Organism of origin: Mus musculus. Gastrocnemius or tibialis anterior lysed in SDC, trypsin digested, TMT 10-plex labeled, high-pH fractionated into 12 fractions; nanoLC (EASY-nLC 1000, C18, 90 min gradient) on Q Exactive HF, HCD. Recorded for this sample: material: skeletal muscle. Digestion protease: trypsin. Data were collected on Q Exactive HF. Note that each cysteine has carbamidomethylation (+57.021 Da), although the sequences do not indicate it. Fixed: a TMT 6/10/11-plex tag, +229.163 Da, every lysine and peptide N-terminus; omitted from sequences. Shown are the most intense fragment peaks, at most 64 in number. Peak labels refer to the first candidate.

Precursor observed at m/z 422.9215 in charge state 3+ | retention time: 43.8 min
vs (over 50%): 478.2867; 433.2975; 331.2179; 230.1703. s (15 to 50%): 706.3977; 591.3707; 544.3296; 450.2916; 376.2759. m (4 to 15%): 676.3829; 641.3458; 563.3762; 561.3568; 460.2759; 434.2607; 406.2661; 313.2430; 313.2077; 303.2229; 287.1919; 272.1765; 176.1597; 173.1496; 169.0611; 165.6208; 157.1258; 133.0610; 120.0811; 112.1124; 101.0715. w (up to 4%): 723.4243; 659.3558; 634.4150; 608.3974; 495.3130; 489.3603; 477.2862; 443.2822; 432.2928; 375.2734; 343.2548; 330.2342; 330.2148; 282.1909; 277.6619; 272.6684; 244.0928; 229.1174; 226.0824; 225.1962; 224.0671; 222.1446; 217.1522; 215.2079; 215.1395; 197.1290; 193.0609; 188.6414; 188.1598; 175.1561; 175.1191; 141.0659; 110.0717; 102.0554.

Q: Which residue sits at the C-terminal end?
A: Lysine, K.

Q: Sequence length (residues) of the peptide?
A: A total of 7 residues.

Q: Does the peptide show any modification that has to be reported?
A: No, there is none to report.

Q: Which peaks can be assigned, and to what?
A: {"376.2759": "y1", "188.6414": "y1^2", "433.2975": "y2", "217.1522": "y2^2", "561.3568": "y3", "676.3829": "y4", "331.2179": "b1", "478.2867": "b2", "591.3707": "b3", "706.3977": "b4", "544.3296": "y3-NH3", "272.6684": "y3-NH3^2", "659.3558": "y4-NH3", "460.2759": "b2-H2O", "303.2229": "a1", "450.2916": "a2", "563.3762": "a3", "229.1174": "internal ID", "244.0928": "internal DQ", "101.0715": "imm. Q", "120.0811": "imm. F", "230.1703": "whole tag"}

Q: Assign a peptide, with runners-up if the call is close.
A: {"TFIDQGK": "99%"}